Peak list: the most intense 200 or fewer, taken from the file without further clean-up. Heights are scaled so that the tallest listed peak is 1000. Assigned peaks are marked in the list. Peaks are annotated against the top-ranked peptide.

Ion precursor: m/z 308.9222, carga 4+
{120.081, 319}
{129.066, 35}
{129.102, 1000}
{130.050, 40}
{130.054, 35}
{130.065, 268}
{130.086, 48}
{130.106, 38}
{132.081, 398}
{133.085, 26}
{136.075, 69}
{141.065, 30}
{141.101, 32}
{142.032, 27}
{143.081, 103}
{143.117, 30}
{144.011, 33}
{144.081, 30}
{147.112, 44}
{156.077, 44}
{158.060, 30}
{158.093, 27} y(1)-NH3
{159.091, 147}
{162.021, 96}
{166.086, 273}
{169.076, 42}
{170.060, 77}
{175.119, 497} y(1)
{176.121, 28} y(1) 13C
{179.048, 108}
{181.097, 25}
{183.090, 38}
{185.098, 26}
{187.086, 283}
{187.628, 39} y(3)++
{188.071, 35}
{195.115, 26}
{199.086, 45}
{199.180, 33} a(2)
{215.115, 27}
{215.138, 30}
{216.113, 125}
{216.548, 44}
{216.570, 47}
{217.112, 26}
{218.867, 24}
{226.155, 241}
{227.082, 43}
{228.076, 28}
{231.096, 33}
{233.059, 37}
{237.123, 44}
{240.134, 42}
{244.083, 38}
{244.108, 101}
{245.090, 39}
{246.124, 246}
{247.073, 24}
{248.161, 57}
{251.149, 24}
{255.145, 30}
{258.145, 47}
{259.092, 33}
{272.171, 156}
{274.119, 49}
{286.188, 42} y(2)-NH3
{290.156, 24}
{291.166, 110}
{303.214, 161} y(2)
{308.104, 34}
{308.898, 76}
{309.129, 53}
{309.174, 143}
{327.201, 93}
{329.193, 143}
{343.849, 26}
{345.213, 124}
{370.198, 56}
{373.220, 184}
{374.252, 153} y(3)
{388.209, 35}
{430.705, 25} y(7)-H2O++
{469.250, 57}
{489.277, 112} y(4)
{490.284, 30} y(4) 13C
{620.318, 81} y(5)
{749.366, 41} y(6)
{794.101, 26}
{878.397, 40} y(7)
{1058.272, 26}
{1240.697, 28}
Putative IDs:
- LLKEEMDAKR (0.99)
Modifications: none; Theoretical neutral mass: 1231.6595 Da; Intensity explained: 16%; Bond coverage: 7 of 9; Order not shown by the fragments: L1-K3

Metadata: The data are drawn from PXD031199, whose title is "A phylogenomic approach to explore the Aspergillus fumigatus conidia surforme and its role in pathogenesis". Sample conditions: material: conidial surface peptides (trypsin shaving); medium: potato dextrose agar. Digestion: trypsin. Run on Q Exactive HF.